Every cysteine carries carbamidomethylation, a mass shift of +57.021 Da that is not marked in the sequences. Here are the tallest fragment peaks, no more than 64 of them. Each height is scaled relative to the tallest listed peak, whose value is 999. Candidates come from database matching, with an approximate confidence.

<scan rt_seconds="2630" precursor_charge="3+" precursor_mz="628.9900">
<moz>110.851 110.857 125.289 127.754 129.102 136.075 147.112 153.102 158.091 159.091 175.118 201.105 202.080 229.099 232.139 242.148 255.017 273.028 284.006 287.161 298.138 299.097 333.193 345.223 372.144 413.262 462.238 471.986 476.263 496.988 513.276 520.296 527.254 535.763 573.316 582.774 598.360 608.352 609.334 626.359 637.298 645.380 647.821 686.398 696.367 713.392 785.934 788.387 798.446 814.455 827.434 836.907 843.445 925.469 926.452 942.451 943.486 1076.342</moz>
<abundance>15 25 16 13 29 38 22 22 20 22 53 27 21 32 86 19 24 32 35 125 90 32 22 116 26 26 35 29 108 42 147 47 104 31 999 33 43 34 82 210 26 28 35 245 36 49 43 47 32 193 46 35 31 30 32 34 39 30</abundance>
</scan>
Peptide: QRDLISNN(+0.98)EQLPMLGR 70%; alternatively QRDLISNNEQLPMLGR as its M+1 isotope 20%
The extra dalton could be deamidation or an isotope peak.
What each peak is for the first candidate: y(5) (573.316), y(6) (686.398), b(5) (626.359), y(7) (814.455), b(4) (513.276), y(5)^2 (287.161), y(3) (345.223), y(4) (476.263), b(9)-18^2 (527.254), y(2) (232.139), b(5)-17 (609.334), y(1) (175.118), b(6) (713.392), b(7) (827.434), b(6)-17 (696.367), b(11)-18^2 (647.821), b(5)-18 (608.352), PM internal (229.099), PM-28 internal (201.105), SN internal (202.080), y(1)-17 (158.091), QL internal (242.148)

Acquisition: The biological source of the sample is Homo sapiens. Fragmentation technique: HCD.